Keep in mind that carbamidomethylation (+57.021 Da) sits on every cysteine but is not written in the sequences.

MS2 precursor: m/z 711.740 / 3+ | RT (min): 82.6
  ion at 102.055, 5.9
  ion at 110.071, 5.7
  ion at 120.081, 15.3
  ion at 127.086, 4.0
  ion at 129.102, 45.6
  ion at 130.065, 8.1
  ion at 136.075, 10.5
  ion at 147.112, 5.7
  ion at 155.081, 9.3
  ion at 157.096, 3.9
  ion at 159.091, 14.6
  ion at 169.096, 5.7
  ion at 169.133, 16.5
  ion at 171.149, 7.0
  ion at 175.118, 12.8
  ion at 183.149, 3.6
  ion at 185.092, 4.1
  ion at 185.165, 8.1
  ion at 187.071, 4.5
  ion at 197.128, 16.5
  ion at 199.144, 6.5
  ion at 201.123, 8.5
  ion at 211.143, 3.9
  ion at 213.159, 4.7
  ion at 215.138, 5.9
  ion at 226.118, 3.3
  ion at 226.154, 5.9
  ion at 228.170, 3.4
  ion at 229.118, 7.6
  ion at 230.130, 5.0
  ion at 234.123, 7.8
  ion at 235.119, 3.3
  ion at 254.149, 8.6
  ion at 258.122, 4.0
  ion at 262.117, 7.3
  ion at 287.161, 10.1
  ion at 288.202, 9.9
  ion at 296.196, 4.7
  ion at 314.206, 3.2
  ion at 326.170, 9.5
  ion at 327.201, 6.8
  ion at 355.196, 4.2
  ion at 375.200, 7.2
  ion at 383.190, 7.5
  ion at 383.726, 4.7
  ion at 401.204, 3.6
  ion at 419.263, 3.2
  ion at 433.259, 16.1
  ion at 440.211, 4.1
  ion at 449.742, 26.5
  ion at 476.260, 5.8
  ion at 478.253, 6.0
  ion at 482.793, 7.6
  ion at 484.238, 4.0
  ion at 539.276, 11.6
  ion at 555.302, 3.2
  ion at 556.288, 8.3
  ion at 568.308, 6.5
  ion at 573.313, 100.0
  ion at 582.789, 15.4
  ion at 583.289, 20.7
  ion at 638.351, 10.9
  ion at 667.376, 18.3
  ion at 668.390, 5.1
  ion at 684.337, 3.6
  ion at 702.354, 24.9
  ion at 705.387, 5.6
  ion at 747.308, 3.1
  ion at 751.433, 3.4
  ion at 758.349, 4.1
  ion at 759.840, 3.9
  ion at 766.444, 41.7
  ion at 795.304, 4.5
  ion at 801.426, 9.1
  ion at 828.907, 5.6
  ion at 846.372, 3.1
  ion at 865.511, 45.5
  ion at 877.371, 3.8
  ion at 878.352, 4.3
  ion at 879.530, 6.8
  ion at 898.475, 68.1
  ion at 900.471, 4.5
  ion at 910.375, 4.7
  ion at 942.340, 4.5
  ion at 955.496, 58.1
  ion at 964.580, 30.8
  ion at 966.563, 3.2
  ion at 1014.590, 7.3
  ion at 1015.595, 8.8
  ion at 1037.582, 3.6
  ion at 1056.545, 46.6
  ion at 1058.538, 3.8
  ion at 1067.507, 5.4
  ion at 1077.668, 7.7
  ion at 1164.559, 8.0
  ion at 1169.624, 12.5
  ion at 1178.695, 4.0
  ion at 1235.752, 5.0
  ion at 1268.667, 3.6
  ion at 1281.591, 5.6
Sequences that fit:
- VVKPDGGLVVITGPVEPPGFR [high, 99%]
Modifications: none
Monoisotopic mass: 2132.1994 Da
Matched intensity: 65%
Bonds covered: 12 of 20
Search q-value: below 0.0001
From protein: Enoyl reductase (ER) domain-containing protein (AXG93_4620s1650, A0A176VX20)
Residues: 322-342
Observed mass: 2132.198 Da
Residues whose order the peaks leave open: K3-L8, P18-F20
Peak annotations: [(175.118, "y1"), (476.260, "y4"), (573.313, "y5"), (287.161, "y5 2+"), (702.354, "y6"), (801.426, "y7"), (898.475, "y8"), (449.742, "y8 2+"), (955.496, "y9"), (478.253, "y9 2+"), (1056.545, "y10"), (1169.624, "y11"), (199.144, "b2"), (766.444, "b8"), (383.726, "b8 2+"), (865.511, "b9"), (433.259, "b9 2+"), (964.580, "b10"), (482.793, "b10 2+"), (1077.668, "b11"), (556.288, "y5-NH3"), (171.149, "a2"), (127.086, "internal-GP-CO"), (155.081, "internal-GP"), (169.133, "internal-PV-CO"), (185.165, "internal-LV-CO"), (197.128, "internal-PV"), (201.123, "internal-VE-CO"), (213.159, "internal-LV"), (215.138, "internal-IT"), (226.154, "internal-KP"), (228.170, "internal-VK"), (229.118, "internal-VE"), (254.149, "internal-GPV"), (296.196, "internal-VIT-H2O"), (314.206, "internal-VIT"), (326.170, "internal-PVE"), (327.201, "internal-GGLV"), (355.196, "internal-TGPV"), (383.190, "internal-GPVE"), (440.211, "internal-PDGGL"), (102.055, "imm E"), (120.081, "imm F")]

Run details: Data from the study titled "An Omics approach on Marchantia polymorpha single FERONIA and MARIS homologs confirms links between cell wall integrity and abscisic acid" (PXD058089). The sample was obtained from Marchantia polymorpha. Recorded for this sample: run type: fraction series; material: thallus with rhizoids; pooled conditions: Tak-1, Tak-2, Mpfer-1, Mpmri-1; extract: strong cation exchange fractionation; fraction: SCX fraction 8. Digestion protease: trypsin. Fragment spectra were generated by HCD and measured on Q Exactive Plus.